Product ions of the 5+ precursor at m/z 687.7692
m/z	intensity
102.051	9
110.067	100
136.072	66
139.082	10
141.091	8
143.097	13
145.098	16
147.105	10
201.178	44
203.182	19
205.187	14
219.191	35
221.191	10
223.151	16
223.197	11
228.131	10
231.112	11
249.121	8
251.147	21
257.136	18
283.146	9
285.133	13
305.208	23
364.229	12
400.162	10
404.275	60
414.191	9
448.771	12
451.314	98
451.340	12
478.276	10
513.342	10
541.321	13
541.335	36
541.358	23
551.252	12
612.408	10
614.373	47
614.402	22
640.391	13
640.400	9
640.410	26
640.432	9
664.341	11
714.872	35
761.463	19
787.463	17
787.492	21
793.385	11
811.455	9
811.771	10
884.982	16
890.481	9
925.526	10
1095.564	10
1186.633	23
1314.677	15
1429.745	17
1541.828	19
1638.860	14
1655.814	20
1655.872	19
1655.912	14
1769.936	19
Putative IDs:
1) (itraq8)-VHVFHFDQNLNLLHIGNEIEFYK(itraq8) | 99%
PTMs: an iTRAQ 8-plex tag on the N-terminus and an iTRAQ 8-plex tag on K23; Error: -8.7 ppm; Matched intensity: 38%; Backbone bonds with an ion: 14 of 22; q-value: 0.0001; Measured neutral mass: 3433.810 Da; Order taken from the database: H5-D7, L13-I19
Fragment assignments: 400.162 is int(HFD), 404.275 is b1, 451.314 is y1, 478.276 is int(NLLH), 513.342 is a2, 541.335 is b2, 612.408 is a3, 614.373 is y2, 640.410 is b3, 714.872 is b9^2, 761.463 is y3, 787.463 is b4, 884.982 is b12^2, 890.481 is y4, 1186.633 is b7, 1314.677 is b8, 1541.828 is b10, 1638.860 is b11-NH3, 1655.872 is b11

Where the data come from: The biological material was derived from Arachis hypogaea. Enzyme: trypsin. Recorded on TripleTOF 5600.